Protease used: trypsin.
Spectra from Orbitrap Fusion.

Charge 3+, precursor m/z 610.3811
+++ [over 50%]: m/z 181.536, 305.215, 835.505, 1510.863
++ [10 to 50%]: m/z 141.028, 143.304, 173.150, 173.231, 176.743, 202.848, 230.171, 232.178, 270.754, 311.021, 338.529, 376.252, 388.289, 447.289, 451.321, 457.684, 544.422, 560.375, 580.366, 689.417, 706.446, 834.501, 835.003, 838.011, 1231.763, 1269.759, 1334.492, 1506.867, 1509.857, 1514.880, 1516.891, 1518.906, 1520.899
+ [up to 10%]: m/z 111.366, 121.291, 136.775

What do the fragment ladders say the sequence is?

The precursor ion at m/z 610.3811 carries charge 3+, so its neutral mass is 1828.121 Da.

y series, C-terminal end first, starting from the mass of water plus a proton (19.018):
y1 451.321: +432.303 = K(+304.21)
y2 580.366: +129.045 = E
y 1269.759: +689.393 = an unresolved gap
From the last y ion up to MH+: 559.37 = a gap that fits R + V, after taking off the terminal +304.21 (order open)

The b ladder begins at 1.007 (a proton) and is read from the N-terminus:
b1 376.252: +375.245 = A with the terminal +304.21
b2 447.289: +71.037 = A
b3 560.375: +113.086 = L/I
b4 689.417: +129.042 = E

Between the cleavages of b 689.417 and y 580.366, by the precursor mass: 560.35 = a gap that fits K(+304.21) + Q (order open)

Putting the steps together: [TMTpro]-AALE[gap 560.35]EK[TMTpro]. This is not a full sequence. I and L are not distinguished.

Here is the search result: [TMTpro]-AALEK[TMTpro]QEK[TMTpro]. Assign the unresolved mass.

- K[TMTpro]Q: calculated 560.361, observed 560.35
The whole peptide comes to 1828.124 Da, against 1828.121 measured.

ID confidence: 99%
Labelled peaks: y1 +K[TMTpro] at 451.32, y2 +E at 580.37, y5 +EK[TMTpro]Q at 1269.76, b1 +[TMTpro]-A at 376.25, b2 +A at 447.29, b3 +L at 560.38, b4 +E at 689.42, b6-H2O at 1231.76, intact tag at 305.22